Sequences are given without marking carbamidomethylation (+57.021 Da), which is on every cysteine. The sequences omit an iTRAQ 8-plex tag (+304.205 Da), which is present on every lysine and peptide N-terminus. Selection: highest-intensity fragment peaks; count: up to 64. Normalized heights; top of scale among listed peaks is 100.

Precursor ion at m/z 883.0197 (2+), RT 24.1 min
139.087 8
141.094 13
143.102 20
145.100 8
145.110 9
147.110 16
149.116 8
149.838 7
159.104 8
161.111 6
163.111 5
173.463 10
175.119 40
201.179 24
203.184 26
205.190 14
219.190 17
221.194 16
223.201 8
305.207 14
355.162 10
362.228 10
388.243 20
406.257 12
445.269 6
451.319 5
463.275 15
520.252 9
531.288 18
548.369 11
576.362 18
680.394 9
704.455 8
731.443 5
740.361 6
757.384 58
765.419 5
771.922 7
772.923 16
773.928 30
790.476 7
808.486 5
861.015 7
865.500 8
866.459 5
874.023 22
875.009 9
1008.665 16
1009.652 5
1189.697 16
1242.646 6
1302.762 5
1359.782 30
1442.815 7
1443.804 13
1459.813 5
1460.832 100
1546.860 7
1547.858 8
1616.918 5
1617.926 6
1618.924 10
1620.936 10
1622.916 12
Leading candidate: TGIKPEQVER
Estimated probability: 99%
Not ruled out: nothing close
PTMs: only the fixed ones
Bond coverage: 7 of 9
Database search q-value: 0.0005
Peptide ends: one end was not made by the enzyme
Residues the ladder does not order: P5-E6, Q7-V8
Ion assignments: y6+ at 757.38; y1+ at 175.12; y9+ at 1359.78; parent-H2O++ at 874.02; b3+ at 576.36; y4+ at 531.29; y7+ at 1189.70; b4+ at 1008.67; b2+ at 463.28; b1+ at 406.26; a3+ at 548.37; internal PEQ at 355.16; y9++ at 680.39; y6-NH3+ at 740.36; b2-H2O+ at 445.27; y8+ at 1302.76; b8++ at 731.44

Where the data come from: The sample is from Sus scrofa domesticus. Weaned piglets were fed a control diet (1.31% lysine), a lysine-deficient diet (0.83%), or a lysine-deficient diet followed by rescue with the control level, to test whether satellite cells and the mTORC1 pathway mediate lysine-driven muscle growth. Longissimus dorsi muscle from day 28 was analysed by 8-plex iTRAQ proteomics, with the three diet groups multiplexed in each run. Proteins were subjected to digestion with trypsin. Setup: Orbitrap Fusion, HCD.